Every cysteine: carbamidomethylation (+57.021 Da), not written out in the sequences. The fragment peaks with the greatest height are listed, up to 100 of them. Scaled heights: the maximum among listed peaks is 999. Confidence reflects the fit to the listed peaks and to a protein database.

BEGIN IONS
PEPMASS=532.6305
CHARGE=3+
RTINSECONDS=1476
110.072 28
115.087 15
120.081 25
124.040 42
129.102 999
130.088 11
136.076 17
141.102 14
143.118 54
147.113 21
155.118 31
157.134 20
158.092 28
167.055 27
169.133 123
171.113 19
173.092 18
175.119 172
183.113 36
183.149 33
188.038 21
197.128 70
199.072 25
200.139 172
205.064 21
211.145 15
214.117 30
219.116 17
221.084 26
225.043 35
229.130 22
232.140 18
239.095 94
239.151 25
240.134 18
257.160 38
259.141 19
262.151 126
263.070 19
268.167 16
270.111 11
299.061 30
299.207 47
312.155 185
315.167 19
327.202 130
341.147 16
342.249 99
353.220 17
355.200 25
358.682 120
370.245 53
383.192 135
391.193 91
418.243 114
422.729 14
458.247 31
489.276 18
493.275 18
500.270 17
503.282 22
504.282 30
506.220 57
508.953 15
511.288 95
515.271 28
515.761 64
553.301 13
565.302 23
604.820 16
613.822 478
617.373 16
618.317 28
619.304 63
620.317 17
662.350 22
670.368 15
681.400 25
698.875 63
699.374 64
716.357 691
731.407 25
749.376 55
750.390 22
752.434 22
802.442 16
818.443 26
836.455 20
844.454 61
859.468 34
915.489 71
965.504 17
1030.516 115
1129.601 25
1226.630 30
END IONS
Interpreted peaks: 175.119 y1 +R | 262.151 y2 +S | 391.193 y3 +E | 506.220 y4 +D | 619.304 y5 +L | 716.357 y6 +P | 358.682 y6²⁺ | 844.454 y7 +K | 422.729 y7²⁺ | 915.489 y8 +A | 458.247 y8²⁺ | 1030.516 y9 +D | 515.761 y9²⁺ | 1226.630 y11 +PV | 613.822 y11²⁺ | 670.368 y12²⁺ +I | 698.875 y13²⁺ +G | 508.953 y14³⁺ +K | 200.139 b2 +AK | 257.160 b3 +G | 370.245 b4 +I | 752.434 b8 | 158.092 y1-NH3 | 604.820 y11-H2O²⁺ | 183.113 b2-NH3 | 239.151 b3-H2O | 240.134 b3-NH3 | 120.081 b3-H2O²⁺ | 353.220 b4-NH3 | 342.249 a4 | 143.118 int. GI-CO | 169.133 int. PV-CO | 171.113 int. GI | 183.149 int. IP-CO | 197.128 int. PV | 211.145 int. IP | 268.167 int. GIP | 299.207 int. KGI | 312.155 int. PVD | 315.167 int. DAK | 383.192 int. PVDA | 511.288 int. PVDAK | 699.374 y13²⁺ isotope
Match: AKGIPVDAKPLDESR 0.99
Elemental formula: C69H118N20O23 | Monoisotopic mass: 1594.8679 Da | Precursor mass error: +1.1 ppm | Matched intensity: 60% | Backbone bonds with an ion: 13 of 14 | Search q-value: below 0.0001 | Precursor neutral mass: 1594.870 Da
Probably mixed in: M[Oxidation]DALEQVSR (2+, m/z 532.75): 263.070 b2 | 489.276 y4 | 618.317 y5 | 731.407 y6 | 802.442 y7

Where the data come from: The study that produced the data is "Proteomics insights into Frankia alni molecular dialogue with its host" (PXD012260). The sample was obtained from Frankia alni ACN14a. Recorded for this sample: strain: ACN14a. The peptides result from digestion with trypsin. The mass spectrometer used for acquisition was Q Exactive.